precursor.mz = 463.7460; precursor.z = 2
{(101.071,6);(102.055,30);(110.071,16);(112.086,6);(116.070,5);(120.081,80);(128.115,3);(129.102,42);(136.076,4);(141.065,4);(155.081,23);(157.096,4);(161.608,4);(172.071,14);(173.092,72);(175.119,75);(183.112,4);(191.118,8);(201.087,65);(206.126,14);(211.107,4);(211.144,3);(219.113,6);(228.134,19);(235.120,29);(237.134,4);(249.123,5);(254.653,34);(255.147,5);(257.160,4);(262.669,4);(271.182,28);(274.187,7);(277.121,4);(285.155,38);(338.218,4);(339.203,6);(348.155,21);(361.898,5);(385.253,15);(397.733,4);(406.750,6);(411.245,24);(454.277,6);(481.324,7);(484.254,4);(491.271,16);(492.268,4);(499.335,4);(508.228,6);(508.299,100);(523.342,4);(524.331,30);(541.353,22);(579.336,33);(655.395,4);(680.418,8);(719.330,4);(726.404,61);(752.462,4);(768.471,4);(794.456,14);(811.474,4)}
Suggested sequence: AEFAPHVR
Confidence: secure
Also possible: -
Modifications: none
Chemical formula: C42H63N13O11
Theoretical neutral mass: 925.4770 Da
Precursor error: +0.5 ppm
Backbone bonds with an ion: 6 of 7
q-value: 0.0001
Protein's organism: Neurospora crassa
Neutral mass: 925.477 Da
Order not shown by the fragments: A1-E2
Assigned peaks: 175.12 y1, 274.19 y2, 411.25 y3, 508.30 y4, 254.65 y4 2+, 579.34 y5, 726.40 y6, 201.09 b2, 348.16 b3, 257.16 y2-NH3, 491.27 y4-NH3, 173.09 a2, 191.12 int FA-CO, 219.11 int FA, 235.12 int PH, 237.13 int HV, 102.06 immonium E, 110.07 immonium H, 112.09 immonium R-NH3, 120.08 immonium F

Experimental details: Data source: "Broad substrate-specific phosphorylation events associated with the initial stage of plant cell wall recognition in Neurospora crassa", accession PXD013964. Sample from Neurospora crassa. Sample conditions: strain: FGSC 2489; genotype: wild type; medium: Vogel's salts, pre-grown on 2% sucrose; treatment: glucomannodextrins; dose: 2 mM; time: 2 minute. Proteins were proteolysed with trypsin. The mass spectrometer used for acquisition was Q Exactive.